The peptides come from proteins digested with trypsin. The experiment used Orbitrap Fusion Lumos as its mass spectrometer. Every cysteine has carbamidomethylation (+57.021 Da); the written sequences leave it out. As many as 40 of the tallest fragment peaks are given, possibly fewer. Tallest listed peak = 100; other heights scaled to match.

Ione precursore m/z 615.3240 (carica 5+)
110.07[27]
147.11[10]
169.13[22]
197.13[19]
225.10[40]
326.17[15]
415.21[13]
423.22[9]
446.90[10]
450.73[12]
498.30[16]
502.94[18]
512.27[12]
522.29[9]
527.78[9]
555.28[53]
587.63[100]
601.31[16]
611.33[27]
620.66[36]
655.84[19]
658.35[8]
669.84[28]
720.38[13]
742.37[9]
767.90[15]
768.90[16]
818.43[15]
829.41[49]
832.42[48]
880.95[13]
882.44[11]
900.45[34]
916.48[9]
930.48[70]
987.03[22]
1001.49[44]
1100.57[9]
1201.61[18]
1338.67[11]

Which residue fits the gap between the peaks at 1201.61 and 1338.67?
The gap is 137.06, which matches histidine (H), residue mass 137.06.

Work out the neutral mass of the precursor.
In daltons, 3071.584, from (m/z − 1.00728) × 5.

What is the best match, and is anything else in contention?
SHFDGVRALAFHPVEPVLVTASEDHTLK
Conf.: high, 99%

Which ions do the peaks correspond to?
110.07 is imm H | 147.11 is y1+ | 169.13 is internal-PV-CO | 197.13 is internal-PV | 225.10 is b2+ | 326.17 is internal-PVE | 415.21 is y7++ | 423.22 is internal-PVEP | 446.90 is b12+++ | 450.73 is y8++ | 498.30 is y4+ | 512.27 is b14+++ | 522.29 is internal-PVEPV | 527.78 is b10++ | 555.28 is b15+++ | 587.63 is b16+++ | 601.31 is b11++ | 620.66 is b17+++ | 658.35 is b18+++ | 669.84 is b12++ | 742.37 is y6+ | 767.90 is b14++ | 768.90 is precursor++++ | 829.41 is y7+ | 832.42 is b15++ | 880.95 is b16++ | 882.44 is y8-H2O+ | 900.45 is y8+ | 930.48 is b17++ | 987.03 is b18++ | 1001.49 is y9+ | 1201.61 is b11+ | 1338.67 is b12+

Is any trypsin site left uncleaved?
n = 1; after R7.